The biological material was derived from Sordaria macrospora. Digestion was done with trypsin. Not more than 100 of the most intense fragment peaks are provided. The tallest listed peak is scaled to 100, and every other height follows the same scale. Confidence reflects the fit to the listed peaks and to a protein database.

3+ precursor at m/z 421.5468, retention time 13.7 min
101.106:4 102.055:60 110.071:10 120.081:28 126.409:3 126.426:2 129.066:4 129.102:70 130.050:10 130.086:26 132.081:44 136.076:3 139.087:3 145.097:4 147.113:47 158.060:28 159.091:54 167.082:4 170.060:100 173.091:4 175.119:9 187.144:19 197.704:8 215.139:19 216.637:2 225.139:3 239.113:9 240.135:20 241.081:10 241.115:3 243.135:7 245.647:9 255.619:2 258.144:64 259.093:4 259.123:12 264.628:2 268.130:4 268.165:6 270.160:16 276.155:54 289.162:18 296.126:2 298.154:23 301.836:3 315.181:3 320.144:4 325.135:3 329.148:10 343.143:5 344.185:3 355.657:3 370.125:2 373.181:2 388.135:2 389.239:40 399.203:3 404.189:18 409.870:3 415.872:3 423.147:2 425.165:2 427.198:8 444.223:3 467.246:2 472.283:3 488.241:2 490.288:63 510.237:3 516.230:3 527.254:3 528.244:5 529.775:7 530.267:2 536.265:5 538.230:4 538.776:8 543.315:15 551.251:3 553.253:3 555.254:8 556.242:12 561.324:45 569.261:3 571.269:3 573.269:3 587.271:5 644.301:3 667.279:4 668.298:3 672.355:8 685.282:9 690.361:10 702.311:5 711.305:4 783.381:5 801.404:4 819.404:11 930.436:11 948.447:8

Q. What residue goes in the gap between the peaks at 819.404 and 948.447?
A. Gap of 129.043 observed, consistent with residue mass 129.043 for glutamate (E).

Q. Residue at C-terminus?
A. That is lysine (K).

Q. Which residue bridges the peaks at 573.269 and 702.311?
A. They sit 129.042 apart, and that matches glutamate (E) (residue mass 129.043).

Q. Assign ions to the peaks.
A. 147.11 -> y1; 276.16 -> y2; 389.24 -> y3; 490.29 -> y4; 245.65 -> y4^2; 561.32 -> y5; 690.36 -> y6; 819.40 -> y7; 948.45 -> y8; 538.78 -> y9^2; 315.18 -> b2; 444.22 -> b3; 573.27 -> b4; 702.31 -> b5; 129.10 -> y1-H2O; 130.09 -> y1-NH3; 258.14 -> y2-H2O; 543.32 -> y5-H2O; 672.36 -> y6-H2O; 801.40 -> y7-H2O; 930.44 -> y8-H2O; 529.78 -> y9-H2O^2; 530.27 -> y9-NH3^2; 298.15 -> b2-NH3; 427.20 -> b3-NH3; 555.25 -> b4-H2O; 556.24 -> b4-NH3; 685.28 -> b5-NH3; 343.14 -> b5-NH3^2; 415.87 -> p-NH3^3; 145.10 -> int AT-CO; 173.09 -> int AT; 187.14 -> int TI-CO; 215.14 -> int TI; 241.08 -> int EE-H2O; 243.14 -> int IE; 259.09 -> int EE; 370.13 -> int EEE-H2O; 388.14 -> int EEE; 516.23 -> int KEEE; 101.11 -> imm(K); 102.06 -> imm(E); 159.09 -> imm(W)

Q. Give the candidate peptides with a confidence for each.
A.
#1 WKEEEATIEK, 99%